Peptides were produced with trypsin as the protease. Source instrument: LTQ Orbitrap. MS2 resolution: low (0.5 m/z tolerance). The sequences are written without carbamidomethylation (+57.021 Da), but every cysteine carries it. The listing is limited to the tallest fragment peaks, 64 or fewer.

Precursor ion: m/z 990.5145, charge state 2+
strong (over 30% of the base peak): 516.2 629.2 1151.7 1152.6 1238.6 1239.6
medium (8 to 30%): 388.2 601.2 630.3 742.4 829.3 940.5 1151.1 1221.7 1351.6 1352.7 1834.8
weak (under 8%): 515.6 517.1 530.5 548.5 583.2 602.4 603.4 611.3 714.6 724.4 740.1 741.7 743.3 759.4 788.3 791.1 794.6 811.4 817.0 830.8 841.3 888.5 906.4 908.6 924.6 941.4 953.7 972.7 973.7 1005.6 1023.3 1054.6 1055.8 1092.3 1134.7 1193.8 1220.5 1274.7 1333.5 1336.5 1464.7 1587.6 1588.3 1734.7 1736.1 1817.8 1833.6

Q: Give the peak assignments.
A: 940.5 [y8], 1054.6 [y9 +N], 1151.7 [y10 +P], 1238.6 [y11 +S], 1351.6 [y12 +L], 1464.7 [y13 +I], 388.2 [b3 +[Gln->pyro-Glu]-QFE], 516.2 [b4 +Q], 629.2 [b5 +I], 742.4 [b6 +L], 829.3 [b7 +S], 1587.6 [b14], 1734.7 [b15 +F], 583.2 [y5-H2O], 1220.5 [y11-H2O], 1221.7 [y11-NH3], 1333.5 [y12-H2O], 611.3 [b5-H2O], 724.4 [b6-H2O], 811.4 [b7-H2O], 1023.3 [b9-NH3], 601.2 [y5 or a5], 517.1 [b4 isotope], 630.3 [b5 isotope], 743.3 [b6 isotope], 941.4 [y8 isotope], 1152.6 [y10 isotope], 1239.6 [y11 isotope], 1352.7 [y12 isotope]

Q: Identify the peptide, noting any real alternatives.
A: [Gln->pyro-Glu]-QFEQILSPNPEIAHFVK
Certainty: almost certain, 99%
Close rivals: -

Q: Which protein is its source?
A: 'putative endo-1,31,4-beta-D-glucanase (Os05g0399200, B9FPH5), residues 183 to 199.

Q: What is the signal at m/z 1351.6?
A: That peak, m/z 1351.6, is y12: the last 12 residues (LSPNPEIAHFVK), charge 1+.

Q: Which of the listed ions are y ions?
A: y8, y9, y10, y11, y12 and y13.